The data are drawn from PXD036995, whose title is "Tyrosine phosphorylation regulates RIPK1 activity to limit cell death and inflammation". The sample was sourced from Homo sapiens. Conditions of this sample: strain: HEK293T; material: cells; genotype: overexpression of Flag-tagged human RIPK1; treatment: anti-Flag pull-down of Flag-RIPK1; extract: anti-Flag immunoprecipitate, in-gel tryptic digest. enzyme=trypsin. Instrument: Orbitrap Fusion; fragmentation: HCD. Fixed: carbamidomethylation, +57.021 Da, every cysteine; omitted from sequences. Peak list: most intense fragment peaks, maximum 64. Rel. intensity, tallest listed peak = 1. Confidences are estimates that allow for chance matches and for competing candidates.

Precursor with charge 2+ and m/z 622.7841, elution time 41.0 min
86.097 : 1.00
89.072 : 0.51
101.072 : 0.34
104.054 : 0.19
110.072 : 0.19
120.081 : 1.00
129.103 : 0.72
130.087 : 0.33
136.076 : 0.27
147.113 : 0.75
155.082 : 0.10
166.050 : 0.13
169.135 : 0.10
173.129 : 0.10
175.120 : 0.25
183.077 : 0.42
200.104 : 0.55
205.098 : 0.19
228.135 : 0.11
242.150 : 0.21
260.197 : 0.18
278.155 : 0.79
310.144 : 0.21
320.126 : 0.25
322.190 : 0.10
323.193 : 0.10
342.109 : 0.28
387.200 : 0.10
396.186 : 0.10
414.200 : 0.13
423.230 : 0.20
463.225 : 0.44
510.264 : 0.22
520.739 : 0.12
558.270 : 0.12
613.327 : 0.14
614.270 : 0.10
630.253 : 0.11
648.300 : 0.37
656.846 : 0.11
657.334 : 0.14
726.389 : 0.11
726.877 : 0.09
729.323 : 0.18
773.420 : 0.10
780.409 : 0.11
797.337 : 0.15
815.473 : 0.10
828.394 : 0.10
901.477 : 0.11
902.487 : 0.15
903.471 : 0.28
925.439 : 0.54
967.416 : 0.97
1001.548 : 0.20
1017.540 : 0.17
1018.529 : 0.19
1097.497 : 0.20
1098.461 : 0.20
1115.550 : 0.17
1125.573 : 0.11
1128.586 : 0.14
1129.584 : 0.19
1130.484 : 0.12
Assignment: FGDPVVQSDMK and a sodium ion in place of a proton (+21.982 Da), position not fixed by the fragments
Assignment confidence: 90%
Protein: Heat shock 70 kDa protein 1A (HSPA1A, P0DMV8)
Position in protein: 78-88
Species: Homo sapiens
Peak annotations: {"Imm-Q": 101.072, "Imm-M": 104.054, "Imm-F": 120.081, "y(1)-H2O": 129.103, "y(1)-NH3": 130.087, "y(1)": 147.113, "b(2)": 205.098, "y(2)": 278.155, "b(3)": 320.126, "y(8)++": 463.225, "y(9)++": 520.739, "prec-NH3++": 614.270, "y(5)": 630.253, "internal PVVQSD(na)": 648.300, "y(6)": 729.323, "y(7)": 828.394, "y(8)": 925.439, "b(9)": 967.416, "y(10)": 1097.497, "b(10)": 1098.461}